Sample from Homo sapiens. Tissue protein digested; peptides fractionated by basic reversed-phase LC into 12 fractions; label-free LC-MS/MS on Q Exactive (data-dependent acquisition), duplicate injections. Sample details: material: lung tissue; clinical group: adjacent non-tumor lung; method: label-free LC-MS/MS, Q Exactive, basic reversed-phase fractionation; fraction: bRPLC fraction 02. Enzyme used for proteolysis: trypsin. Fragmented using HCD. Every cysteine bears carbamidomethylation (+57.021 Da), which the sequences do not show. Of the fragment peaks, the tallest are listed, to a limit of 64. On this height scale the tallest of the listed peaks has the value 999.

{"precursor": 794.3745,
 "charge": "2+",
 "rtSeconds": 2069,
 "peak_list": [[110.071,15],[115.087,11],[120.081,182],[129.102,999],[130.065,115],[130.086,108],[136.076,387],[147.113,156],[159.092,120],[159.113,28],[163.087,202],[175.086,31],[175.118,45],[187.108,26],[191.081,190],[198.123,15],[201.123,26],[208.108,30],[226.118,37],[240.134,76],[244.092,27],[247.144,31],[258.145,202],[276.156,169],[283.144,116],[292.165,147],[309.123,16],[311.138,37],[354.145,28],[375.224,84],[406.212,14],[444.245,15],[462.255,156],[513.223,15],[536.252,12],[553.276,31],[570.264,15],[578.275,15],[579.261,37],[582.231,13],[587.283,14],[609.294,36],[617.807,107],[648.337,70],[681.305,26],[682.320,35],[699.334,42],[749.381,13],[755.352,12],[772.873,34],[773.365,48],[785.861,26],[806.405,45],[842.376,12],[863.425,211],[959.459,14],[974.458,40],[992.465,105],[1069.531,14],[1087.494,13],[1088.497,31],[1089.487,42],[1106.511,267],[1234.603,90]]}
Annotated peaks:
147.113,y1 +K
276.156,y2 +E
375.224,y3 +V
462.255,y4 +S
648.337,y5 +W
749.381,y6 +T
806.405,y7 +G
863.425,y8 +G
992.465,y9 +E
1106.511,y10 +N
1234.603,y11 +K
617.807,y11++
699.334,y12++ +Y
191.081,b1 +[Carbamyl]-F
354.145,b2 +Y
129.102,y1-H2O
130.086,y1-NH3
258.145,y2-H2O
444.245,y4-H2O
974.458,y9-H2O
1088.497,y10-H2O
1089.487,y10-NH3
609.294,y11-NH3++
578.275,b4-H2O
579.261,b4-NH3
163.087,a1
785.861,p-NH3++
159.113,int. SV-CO
187.108,int. SV
244.092,int. NE
292.165,int. YK
120.081,immonium F
136.076,immonium Y
159.092,immonium W
Potential peptides:
1) [Carbamyl]-FYKNEGGTWSVEK 0.99
Elemental formula: C72H102N18O23; Calculated mass: 1586.7365 Da; Explained intensity: 83%; Cleavages seen: 12 of 12; Protein's organism: Homo sapiens; Observed mass: 1586.734 Da; Order not shown by the fragments: none